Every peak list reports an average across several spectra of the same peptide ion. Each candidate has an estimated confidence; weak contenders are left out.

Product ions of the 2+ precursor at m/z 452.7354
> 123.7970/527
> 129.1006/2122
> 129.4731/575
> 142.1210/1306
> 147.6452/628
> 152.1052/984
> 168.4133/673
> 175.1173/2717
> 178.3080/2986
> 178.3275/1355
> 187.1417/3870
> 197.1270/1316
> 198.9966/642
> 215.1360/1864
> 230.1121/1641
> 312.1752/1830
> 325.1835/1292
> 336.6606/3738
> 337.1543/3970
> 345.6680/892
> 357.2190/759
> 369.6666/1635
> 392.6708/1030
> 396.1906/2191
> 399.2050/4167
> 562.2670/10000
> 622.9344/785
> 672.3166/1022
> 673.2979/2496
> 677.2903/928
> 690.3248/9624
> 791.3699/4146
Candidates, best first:
* LTQYSHR | near certain
Modifications: none | Formula: C39H61N13O12 | Intensity explained: 77%
Fragment assignments:
> 123.7970/527 "?"
> 129.1006/2122 "?"
> 129.4731/575 "?"
> 142.1210/1306 "?"
> 147.6452/628 "?"
> 152.1052/984 "?"
> 168.4133/673 "?"
> 175.1173/2717 "y1"
> 178.3080/2986 "?"
> 178.3275/1355 "?"
> 187.1417/3870 "a2"
> 197.1270/1316 "b2-H2O"
> 198.9966/642 "?"
> 215.1360/1864 "b2"
> 230.1121/1641 "TQ internal"
> 312.1752/1830 "y2"
> 325.1835/1292 "b3-H2O"
> 336.6606/3738 "y5-H2O^2"
> 337.1543/3970 "y5-NH3^2"
> 345.6680/892 "y5^2"
> 357.2190/759 "?"
> 369.6666/1635 "?"
> 392.6708/1030 "?"
> 396.1906/2191 "y6^2"
> 399.2050/4167 "y3"
> 562.2670/10000 "y4"
> 622.9344/785 "?"
> 672.3166/1022 "y5-H2O"
> 673.2979/2496 "y5-NH3"
> 677.2903/928 "?"
> 690.3248/9624 "y5"
> 791.3699/4146 "y6"

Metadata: Species: Escherichia coli. Ions fragmented via HCD.